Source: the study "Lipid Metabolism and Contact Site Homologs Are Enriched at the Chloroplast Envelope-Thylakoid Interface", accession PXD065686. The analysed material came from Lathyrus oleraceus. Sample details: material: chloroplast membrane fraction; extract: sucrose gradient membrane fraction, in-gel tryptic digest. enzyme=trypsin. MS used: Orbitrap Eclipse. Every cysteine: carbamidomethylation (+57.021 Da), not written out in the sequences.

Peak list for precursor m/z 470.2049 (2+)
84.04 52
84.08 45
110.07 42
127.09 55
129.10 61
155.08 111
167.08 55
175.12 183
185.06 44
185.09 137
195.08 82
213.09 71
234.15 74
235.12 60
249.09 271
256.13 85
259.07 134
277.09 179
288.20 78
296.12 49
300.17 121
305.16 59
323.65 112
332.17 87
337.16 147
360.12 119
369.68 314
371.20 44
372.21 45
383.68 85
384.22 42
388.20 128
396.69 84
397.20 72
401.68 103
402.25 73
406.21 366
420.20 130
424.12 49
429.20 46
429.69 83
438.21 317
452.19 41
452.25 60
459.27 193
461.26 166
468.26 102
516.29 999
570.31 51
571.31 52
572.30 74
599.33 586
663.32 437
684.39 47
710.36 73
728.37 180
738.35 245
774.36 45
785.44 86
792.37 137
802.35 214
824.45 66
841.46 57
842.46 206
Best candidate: M[Oxidation]EM[Oxidation]GGNLR
Estimated confidence: near certain
Chemical formula: C35H62N12O14S2 | Calculated monoisotopic mass: 938.3950 Da | Backbone bonds with an ion: 7 of 7 | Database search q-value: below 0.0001 | Source protein: ABC transporter I member 11 (KIW84_035469, A0A9D4Y1D5) | Position in protein: 280-287 | Precursor neutral mass: 938.395 Da | Order not fixed by the main ion series: none
What each peak is: 84.04: E-H2O immonium, 175.12: y1, 213.09: b2-CH4SO, 249.09: a2, 259.07: b2-H2O, 277.09: b2, 288.20: y2, 300.17: y6-CH4SO^2, 323.65: y6-NH3^2, 332.17: y6^2, 360.12: b3-CH4SO, 396.69: y7^2, 402.25: y3, 424.12: b3, 438.21: parent-CH4SO^2, 459.27: y4, 516.29: y5, 599.33: y6-CH4SO, 663.32: y6, 728.37: y7-CH4SO, 774.36: y7-H2O, 792.37: y7